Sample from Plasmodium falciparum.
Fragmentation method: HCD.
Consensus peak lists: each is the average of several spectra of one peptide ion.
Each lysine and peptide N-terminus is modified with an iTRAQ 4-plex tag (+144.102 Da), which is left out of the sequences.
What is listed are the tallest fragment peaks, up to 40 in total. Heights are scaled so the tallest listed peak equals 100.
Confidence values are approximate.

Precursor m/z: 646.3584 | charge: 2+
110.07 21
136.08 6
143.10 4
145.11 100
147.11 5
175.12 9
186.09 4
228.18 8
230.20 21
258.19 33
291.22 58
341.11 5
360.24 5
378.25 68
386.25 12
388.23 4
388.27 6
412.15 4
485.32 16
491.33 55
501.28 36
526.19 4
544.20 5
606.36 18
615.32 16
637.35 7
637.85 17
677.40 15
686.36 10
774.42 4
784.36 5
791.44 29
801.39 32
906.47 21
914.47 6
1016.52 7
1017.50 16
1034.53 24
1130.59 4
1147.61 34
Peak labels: 291.22 = y(1) +K, 378.25 = y(2) +S, 491.33 = y(3) +I, 606.36 = y(4) +D, 677.40 = y(5) +A, 791.44 = y(6) +N, 906.47 = y(7) +D, 1034.53 = y(8) +Q, 258.19 = b(1) +I, 386.25 = b(2) +Q, 501.28 = b(3) +D, 615.32 = b(4) +N, 686.36 = b(5) +A, 801.39 = b(6) +D, 914.47 = b(7) +I, 360.24 = y(2)-H2O, 774.42 = y(6)-NH3, 1016.52 = y(8)-H2O, 1017.50 = y(8)-NH3, 784.36 = b(6)-NH3, 230.20 = a(1), 637.35 = p-H2O^2+, 637.85 = p-NH3^2+, 186.09 = int NA, 145.11 = tag ion
Proposed peptide: IQDNADISK
Confidence: 99%
Other possibilities: none in contention
Modifications: only the fixed ones; Elemental formula: C49[13C]6H94N14[15N]2O19; Calculated monoisotopic mass: 1290.7023 Da; Cleavages seen: 8 of 8; Order taken from the database: none